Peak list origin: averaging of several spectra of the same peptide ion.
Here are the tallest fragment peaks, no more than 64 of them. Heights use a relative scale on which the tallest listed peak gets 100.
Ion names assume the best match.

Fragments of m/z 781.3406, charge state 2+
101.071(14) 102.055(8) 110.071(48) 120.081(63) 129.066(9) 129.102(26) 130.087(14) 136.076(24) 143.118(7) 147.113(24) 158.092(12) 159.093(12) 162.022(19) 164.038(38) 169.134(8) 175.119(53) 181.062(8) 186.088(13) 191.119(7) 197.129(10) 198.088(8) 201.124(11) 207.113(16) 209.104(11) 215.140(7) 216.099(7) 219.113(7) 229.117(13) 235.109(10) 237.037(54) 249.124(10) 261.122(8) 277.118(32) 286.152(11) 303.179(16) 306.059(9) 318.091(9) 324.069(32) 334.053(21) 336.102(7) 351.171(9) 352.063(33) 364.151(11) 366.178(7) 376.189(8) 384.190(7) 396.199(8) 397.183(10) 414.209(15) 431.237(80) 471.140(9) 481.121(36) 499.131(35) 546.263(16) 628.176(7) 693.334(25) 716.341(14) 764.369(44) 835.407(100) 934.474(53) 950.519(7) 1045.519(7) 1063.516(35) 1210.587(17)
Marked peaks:
mz,ion
101.071,immonium Q
102.055,immonium E
120.081,immonium F
129.066,int. GA
158.092,y1-NH3
175.119,y1
186.088,int. QG
191.119,int. AF-CO
201.124,int. EV-CO
207.113,int. SF-CO
219.113,int. AF
229.117,int. EV
235.109,int. SF
249.124,int. FE-CO
277.118,int. FE
286.152,y3-NH3
303.179,y3
364.151,int. SFE
376.189,int. FEV
414.209,y4-NH3
431.237,y4
546.263,y5
693.334,y6
764.369,y7
835.407,y8
934.474,y9
1063.516,y10
1210.587,y11
Rank 1: (bz)-C(cam)SFEVAAFDQGAR (very high, 99%)
Bonds covered: 10 of 12
From protein: Ornithine carbamoyltransferase subunit F (argF, P06960)

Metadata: Sample origin: Escherichia coli. Fragmentation method: HCD.